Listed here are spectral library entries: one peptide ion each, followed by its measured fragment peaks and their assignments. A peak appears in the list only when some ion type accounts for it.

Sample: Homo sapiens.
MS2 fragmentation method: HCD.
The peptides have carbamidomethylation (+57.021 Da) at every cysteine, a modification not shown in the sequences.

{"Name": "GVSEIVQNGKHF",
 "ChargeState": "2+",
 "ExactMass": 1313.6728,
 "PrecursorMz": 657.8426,
 "ms2": [[110.071, 9.38, "imm(H)"], [129.102, 100.00, "a2"], [157.097, 45.61, "b2"], [189.087, 10.61, "internal SE-CO"], [199.071, 9.28, "internal SE-H2O"], [217.081, 40.97, "internal SE"], [226.118, 17.24, "b3-H2O"], [244.129, 20.40, "b3"], [300.164, 5.60, "internal NGK"], [303.144, 31.54, "y2"], [330.165, 24.85, "internal SEI"], [345.175, 8.23, "a4"], [355.161, 33.45, "b4-H2O"], [373.171, 28.12, "b4"], [429.232, 6.26, "internal VSEI"], [458.260, 12.49, "a5"], [468.242, 5.98, "b5-H2O"], [471.761, 5.19, "y8++"], [486.256, 10.78, "b5"], [488.258, 9.99, "y4"], [579.797, 19.59, "y10++"], [602.303, 24.38, "y5"], [713.335, 26.10, "y6-NH3"], [730.361, 29.91, "y6"], [812.397, 5.05, "y7-NH3"], [829.430, 75.24, "y7"], [942.513, 29.81, "y8"], [1071.559, 9.18, "y9"], [1141.566, 5.62, "y10-NH3"], [1158.589, 36.06, "y10"]]}
Estimated probability: 99%

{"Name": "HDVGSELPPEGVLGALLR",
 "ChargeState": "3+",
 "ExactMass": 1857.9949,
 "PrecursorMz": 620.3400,
 "ms2": [[110.071, 16.47, "imm(H)"], [129.066, 22.82, "internal GA"], [175.119, 22.31, "y1"], [253.092, 14.25, "b2"], [324.153, 10.89, "internal PPE"], [381.174, 17.17, "internal PPEG"], [512.810, 24.08, "y10++"], [529.345, 39.25, "y5"], [561.336, 100.00, "y11++"], [593.329, 31.73, "internal PPEGVL"], [607.245, 9.91, "b6-H2O"], [625.256, 38.01, "b6"], [642.428, 30.49, "y6"], [710.342, 19.77, "a7"], [720.324, 11.01, "b7-H2O"], [738.341, 74.68, "b7"], [798.521, 28.76, "y8"], [1024.614, 53.90, "y10"]]}
Estimated probability: 99%